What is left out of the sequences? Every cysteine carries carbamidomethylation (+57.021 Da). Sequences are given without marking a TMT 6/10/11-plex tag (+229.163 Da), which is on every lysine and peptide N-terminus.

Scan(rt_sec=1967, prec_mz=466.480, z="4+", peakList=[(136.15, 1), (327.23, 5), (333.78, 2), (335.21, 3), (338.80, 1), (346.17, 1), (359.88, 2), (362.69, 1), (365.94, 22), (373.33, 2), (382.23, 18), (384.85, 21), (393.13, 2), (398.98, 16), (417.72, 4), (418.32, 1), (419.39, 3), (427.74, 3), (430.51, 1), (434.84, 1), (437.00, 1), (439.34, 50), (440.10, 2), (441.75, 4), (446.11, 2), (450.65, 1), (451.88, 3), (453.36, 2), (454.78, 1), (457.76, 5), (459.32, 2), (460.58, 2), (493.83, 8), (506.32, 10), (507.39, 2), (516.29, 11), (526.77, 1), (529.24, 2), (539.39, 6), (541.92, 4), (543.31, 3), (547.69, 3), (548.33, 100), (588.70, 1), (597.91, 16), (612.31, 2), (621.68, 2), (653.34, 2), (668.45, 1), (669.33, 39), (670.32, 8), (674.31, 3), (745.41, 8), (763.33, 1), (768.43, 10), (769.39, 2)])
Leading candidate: LYYVCTAPHCGHR (99%)
Modifications: only the fixed ones
Formula: C79[13C]4H124N23[15N]O21S2
Calculated monoisotopic mass: 1861.8919 Da
Backbone bonds with an ion: 7 of 12
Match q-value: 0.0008
From protein: DNA-directed RNA polymerase II subunit RPB9 (POLR2I, P36954)
Species: Homo sapiens
Order taken from the database: L1-Y2, C5-T6, C10-R13
Fragment assignments: 529.24 = y4, 333.78 = y5^2, 382.23 = y6^2, 417.72 = y7^2, 548.33 = y9^2, 365.94 = y9^3, 597.91 = y10^2, 398.98 = y10^3, 506.32 = b2, 669.33 = b3, 768.43 = b4, 384.85 = b4^2, 541.92 = b7-H2O^2, 507.39 = b2 M+1, 670.32 = b3 M+1, 769.39 = b4 M+1

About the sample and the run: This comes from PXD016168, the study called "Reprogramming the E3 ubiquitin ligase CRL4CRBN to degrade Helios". Species: Homo sapiens. The sample: run type: fraction series; strain: Jurkat; material: cells; health: T-cell acute lymphoblastic leukemia cell line; time: 4 hours; tmt channels: vehicle (DMSO) x3, ALV1 1 µM, ALV2 1 µM; fraction: 5. The proteins underwent trypsin digestion. Spectra were recorded on Orbitrap Fusion Lumos using CID fragmentation. The fragment scans are low resolution (about ±0.5 m/z).